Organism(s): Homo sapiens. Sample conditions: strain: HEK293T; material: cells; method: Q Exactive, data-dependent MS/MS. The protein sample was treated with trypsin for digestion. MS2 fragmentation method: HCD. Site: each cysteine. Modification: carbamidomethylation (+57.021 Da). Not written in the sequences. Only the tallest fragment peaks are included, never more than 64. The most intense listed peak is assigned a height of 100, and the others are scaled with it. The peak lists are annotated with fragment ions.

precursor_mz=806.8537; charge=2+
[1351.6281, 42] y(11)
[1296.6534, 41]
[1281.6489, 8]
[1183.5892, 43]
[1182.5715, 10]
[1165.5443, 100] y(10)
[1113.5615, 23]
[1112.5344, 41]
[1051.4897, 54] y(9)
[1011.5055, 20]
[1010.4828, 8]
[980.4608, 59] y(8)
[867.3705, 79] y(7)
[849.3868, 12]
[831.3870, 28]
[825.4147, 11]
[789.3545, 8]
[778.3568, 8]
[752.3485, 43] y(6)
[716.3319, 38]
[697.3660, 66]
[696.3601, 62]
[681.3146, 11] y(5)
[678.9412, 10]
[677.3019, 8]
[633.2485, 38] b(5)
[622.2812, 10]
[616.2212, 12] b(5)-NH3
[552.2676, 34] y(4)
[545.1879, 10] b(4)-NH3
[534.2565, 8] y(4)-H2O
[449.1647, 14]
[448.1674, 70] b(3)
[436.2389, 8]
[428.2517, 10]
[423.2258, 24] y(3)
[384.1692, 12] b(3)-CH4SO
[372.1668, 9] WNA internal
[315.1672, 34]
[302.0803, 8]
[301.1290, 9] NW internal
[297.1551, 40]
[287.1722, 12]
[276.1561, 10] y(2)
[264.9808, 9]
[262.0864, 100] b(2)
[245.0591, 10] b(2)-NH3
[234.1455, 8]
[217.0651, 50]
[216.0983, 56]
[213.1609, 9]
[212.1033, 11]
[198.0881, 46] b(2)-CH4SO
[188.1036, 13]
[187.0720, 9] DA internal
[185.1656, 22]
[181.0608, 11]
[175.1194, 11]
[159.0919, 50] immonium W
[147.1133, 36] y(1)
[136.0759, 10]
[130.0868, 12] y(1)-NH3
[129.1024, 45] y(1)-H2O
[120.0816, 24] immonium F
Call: M(+15.99)NWNAIDAEEFEK
Confidence in the match: 99%
PTMs: oxidation on M1; Elemental formula: C70H101N17O25S; Intensity explained: 55%; Bonds covered: 11 of 12; Neutral mass: 1611.693 Da; Order not fixed by the main ion series: M1-N2